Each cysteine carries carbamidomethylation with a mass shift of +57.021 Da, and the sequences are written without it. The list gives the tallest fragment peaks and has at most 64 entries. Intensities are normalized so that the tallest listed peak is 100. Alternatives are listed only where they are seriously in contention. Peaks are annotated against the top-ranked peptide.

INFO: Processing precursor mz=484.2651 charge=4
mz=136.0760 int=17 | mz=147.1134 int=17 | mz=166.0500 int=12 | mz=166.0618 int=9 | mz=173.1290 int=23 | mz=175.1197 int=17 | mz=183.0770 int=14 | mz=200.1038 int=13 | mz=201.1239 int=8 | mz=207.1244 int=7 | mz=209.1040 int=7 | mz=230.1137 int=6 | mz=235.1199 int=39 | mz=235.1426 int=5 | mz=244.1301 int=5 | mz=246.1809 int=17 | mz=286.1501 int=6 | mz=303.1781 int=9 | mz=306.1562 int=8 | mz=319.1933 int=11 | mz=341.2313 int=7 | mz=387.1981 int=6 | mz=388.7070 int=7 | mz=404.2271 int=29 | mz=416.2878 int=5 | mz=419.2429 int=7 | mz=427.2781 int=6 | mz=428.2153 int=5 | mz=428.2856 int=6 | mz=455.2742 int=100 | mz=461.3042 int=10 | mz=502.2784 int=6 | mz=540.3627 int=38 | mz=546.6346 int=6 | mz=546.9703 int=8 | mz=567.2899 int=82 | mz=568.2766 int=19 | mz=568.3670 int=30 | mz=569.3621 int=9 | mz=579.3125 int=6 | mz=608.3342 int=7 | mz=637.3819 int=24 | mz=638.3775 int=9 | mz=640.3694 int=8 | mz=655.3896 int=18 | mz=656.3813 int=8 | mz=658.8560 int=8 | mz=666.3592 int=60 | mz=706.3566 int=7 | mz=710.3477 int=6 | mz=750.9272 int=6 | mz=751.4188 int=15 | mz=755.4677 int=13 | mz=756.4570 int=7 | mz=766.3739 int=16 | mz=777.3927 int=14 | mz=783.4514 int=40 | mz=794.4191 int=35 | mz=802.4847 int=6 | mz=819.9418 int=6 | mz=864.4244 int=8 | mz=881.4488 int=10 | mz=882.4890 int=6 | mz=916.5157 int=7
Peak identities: 567.2899 (b11(2+)) | 173.1290 (y3(2+)) | 147.1134 (y1) | 246.1809 (y2) | 183.0770 (b2-NH3) | 200.1038 (b2) | 306.1562 (int. PHA) | 546.9703 (y15(3+) 13C) | 658.8560 (y12(2+)) | 419.2429 (int. PHAL) | 608.3342 (y11(2+)) | 916.5157 (y8) | 546.6346 (y15(3+)) | 387.1981 (b8-NH3(2+)) | 416.2878 (y4) | 428.2153 (int. QEAV)
Assignment: AQPHALTADLDKQEAVVK, confident
Modified residues: none
Intensity explained: 24%
Source protein: Short-chain dehydrogenase chry4 (chry4, I1S3L0)

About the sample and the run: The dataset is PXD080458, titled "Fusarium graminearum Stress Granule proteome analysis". Sample: Fusarium graminearum. Enzyme: trypsin. Acquired on Q Exactive.